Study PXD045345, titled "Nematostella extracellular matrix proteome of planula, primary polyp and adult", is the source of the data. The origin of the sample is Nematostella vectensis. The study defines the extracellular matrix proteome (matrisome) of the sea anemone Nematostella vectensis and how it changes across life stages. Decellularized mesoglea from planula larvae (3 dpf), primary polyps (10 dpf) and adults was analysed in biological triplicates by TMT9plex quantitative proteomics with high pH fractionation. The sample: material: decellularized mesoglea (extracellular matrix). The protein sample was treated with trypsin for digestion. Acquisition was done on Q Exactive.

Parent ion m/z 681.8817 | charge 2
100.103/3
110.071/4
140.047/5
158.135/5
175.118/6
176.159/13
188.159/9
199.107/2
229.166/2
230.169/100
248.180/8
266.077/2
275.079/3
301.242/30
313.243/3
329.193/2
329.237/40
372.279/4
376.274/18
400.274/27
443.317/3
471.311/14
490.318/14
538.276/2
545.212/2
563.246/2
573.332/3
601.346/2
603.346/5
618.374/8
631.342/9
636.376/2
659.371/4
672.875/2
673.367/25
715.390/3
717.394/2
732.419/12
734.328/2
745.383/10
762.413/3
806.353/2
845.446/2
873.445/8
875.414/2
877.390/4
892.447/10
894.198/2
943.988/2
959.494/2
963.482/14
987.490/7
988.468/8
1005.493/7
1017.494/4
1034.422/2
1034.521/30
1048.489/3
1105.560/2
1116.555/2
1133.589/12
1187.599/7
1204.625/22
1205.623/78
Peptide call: (+229.16)-VAAC(+57.02)NQNK(+229.16)
Posterior probability: 0.99
Modified residues: a TMT 6/10/11-plex tag on the N-terminus, carbamidomethylation on C4 and a TMT 6/10/11-plex tag on K8 | Molecular formula: C51[13C]8H101N15[15N]2O17S | Monoisotopic mass: 1361.7491 Da | Precursor mass error: -0.2 ppm | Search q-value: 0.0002 | Measured neutral mass: 1361.749 Da
Fragment assignments:
m/z 376.27: y1+
m/z 490.32: y2+
m/z 618.37: y3+
m/z 732.42: y4+
m/z 892.45: y5+
m/z 963.48: y6+
m/z 1034.52: y7+
m/z 329.24: b1+
m/z 400.27: b2+
m/z 471.31: b3+
m/z 631.34: b4+
m/z 745.38: b5+
m/z 873.45: b6+
m/z 987.49: b7+
m/z 601.35: y3-NH3+
m/z 715.39: y4-NH3+
m/z 875.41: y5-NH3+
m/z 1017.49: y7-NH3+
m/z 301.24: a1+
m/z 372.28: a2+
m/z 443.32: a3+
m/z 603.35: a4+
m/z 845.45: a6+
m/z 959.49: a7+
m/z 672.88: p-H2O++
m/z 673.37: p-NH3++
m/z 275.08: int(C(+57.02)N)
m/z 230.17: cleaved tag